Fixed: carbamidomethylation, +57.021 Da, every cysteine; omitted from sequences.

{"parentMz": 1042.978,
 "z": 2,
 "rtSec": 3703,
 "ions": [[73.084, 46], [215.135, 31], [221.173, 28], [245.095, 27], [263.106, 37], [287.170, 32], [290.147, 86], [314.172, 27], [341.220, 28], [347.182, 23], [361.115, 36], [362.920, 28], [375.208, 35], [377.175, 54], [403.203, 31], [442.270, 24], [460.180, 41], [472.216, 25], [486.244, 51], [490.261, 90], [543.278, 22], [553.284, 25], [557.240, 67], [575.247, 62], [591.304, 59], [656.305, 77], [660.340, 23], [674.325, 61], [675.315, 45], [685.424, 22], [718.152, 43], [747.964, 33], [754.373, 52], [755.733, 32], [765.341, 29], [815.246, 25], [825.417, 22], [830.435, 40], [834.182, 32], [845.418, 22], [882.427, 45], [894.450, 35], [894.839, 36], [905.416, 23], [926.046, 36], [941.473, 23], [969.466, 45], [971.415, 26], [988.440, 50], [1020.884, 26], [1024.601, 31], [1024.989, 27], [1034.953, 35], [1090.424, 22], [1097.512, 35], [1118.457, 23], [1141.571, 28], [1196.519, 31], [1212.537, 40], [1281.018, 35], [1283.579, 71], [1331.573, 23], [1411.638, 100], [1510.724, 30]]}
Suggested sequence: GMGDTLVQADQSGAYTLSDR, high
PTMs: none
Chemical formula: C85H137N25O34S
Calculated monoisotopic mass: 2083.9480 Da
Intensity explained: 47%
Backbone bonds with an ion: 14 of 19
Observed mass: 2083.941 Da
Residues whose order the peaks leave open: G1-D4, T5-L6, D19-R20
Fragment matches:
290.147 y2
341.220 int(LVQ)
361.115 b4
377.175 y3
490.261 y4
557.240 b6-H2O
575.247 b6
591.304 y5
656.305 b7-H2O
674.325 b7
754.373 y6
825.417 y7
882.427 y8
969.466 y9
971.415 b10-NH3
988.440 b10
1097.512 y10
1212.537 y11
1283.579 y12
1331.573 b14
1411.638 y13
1510.724 y14

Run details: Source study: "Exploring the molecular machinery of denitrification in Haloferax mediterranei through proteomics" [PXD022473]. The sample is from Haloferax mediterranei ATCC 33500. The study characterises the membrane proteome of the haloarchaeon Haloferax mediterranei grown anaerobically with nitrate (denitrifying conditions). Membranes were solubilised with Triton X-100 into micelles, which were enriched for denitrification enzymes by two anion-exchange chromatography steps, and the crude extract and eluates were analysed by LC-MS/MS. Sample conditions: strain: R-4 (ATCC 33500); material: membrane fraction (detergent micelles); genotype: wild type; treatment: anaerobic with 50 mM nitrate (denitrifying); time: 6 days anaerobic incubation; medium: 20% salt water with 0.5% yeast extract; extract: Triton X-100 solubilised membrane proteins; method: reversed-phase peptide LC, positive ESI QTOF, Auto MS/MS. The protease here was trypsin. MS2 fragmentation method: CID.